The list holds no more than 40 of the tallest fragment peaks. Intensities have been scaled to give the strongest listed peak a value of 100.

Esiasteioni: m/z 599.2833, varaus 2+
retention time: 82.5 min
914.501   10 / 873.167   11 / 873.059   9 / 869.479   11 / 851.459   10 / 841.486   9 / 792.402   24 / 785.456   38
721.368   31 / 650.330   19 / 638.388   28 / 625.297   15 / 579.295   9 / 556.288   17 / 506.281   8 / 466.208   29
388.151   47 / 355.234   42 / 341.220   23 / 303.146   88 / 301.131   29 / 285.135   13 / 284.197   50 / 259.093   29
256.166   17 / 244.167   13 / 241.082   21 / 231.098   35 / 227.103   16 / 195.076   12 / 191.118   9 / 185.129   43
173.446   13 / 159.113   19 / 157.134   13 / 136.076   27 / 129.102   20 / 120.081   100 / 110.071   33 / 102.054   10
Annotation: y2 +HF 303.15 | y3 +Y 466.21 | y4 +L 579.30 | y5 +A 650.33 | y6 +A 721.37 | y7 +A 792.40 | b2 +EE 259.09 | y2-H2O 285.14 | b2-H2O 241.08 | b3-H2O 388.15 | a1 102.05 | a2 231.10 | internal AL-CO 157.13 | internal AL 185.13 | internal AAL 256.17 | internal YH 301.13 | Imm-H 110.07 | Imm-F 120.08 | Imm-Y 136.08
Sequence: EEFAAALYHF
Match confidence: secure, 99%
Other candidates: none
Molecular formula: C58H76N12O16
Calculated monoisotopic mass: 1196.5502 Da
Mass error: +1.5 ppm
Share of listed intensity explained: 62%
Backbone bonds with an ion: 7 of 9
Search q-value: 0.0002
From protein: E3 ubiquitin-protein ligase UBR4 (UBR4, Q5T4S7)
Residues: 704-713
Taxon: Homo sapiens
Observed mass: 1196.552 Da
Residues the ladder does not order: H9-F10

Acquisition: Organism: Homo sapiens. Digestion: none; peptides measured without protease treatment. Mass spectrometer: Orbitrap Fusion.